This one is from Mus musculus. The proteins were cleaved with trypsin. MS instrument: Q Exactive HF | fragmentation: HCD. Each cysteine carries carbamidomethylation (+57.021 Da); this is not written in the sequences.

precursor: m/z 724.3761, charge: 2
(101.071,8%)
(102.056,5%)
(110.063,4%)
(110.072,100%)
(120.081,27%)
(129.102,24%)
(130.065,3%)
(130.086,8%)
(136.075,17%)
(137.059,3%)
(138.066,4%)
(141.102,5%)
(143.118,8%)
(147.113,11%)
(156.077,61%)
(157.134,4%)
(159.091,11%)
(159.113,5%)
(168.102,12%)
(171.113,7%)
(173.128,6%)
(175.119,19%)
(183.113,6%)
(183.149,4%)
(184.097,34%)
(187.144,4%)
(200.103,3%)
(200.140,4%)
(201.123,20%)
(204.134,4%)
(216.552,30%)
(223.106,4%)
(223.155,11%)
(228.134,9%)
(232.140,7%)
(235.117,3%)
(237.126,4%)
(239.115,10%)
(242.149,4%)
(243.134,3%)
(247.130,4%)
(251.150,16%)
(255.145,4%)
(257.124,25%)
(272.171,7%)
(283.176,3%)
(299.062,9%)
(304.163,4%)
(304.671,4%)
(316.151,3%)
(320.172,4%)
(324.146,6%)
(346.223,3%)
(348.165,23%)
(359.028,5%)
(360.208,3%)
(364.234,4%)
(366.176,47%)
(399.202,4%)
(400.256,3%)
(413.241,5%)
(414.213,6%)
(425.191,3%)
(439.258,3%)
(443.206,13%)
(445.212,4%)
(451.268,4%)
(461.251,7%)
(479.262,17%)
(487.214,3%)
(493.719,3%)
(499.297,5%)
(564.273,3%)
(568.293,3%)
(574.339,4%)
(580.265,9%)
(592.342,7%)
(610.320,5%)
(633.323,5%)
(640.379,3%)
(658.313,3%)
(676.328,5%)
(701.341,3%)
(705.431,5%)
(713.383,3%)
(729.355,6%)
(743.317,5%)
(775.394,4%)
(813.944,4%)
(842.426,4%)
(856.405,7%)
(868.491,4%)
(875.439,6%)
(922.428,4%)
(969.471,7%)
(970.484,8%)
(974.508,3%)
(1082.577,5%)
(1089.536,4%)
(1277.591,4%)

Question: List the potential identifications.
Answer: EVHLILYHWTH
Probability: 99%

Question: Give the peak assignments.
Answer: 102.056 -> a1, 110.072 -> imm. H, 136.075 -> imm. Y, 138.066 -> y1-18, 156.077 -> y1, 159.091 -> imm. W, 201.123 -> a2, 223.155 -> int HL-28, 239.115 -> y2-18, 251.150 -> int HL, 257.124 -> y2, 324.146 -> int HW, 348.165 -> b3-18, 364.234 -> int HLI, 366.176 -> b3, 414.213 -> int LYH, 425.191 -> y3-18, 443.206 -> y3, 451.268 -> a4, 461.251 -> b4-18, 479.262 -> b4, 574.339 -> b5-18, 580.265 -> y4, 592.342 -> b5, 610.320 -> y9^2+, 705.431 -> b6, 743.317 -> y5, 856.405 -> y6, 868.491 -> b7, 1082.577 -> y8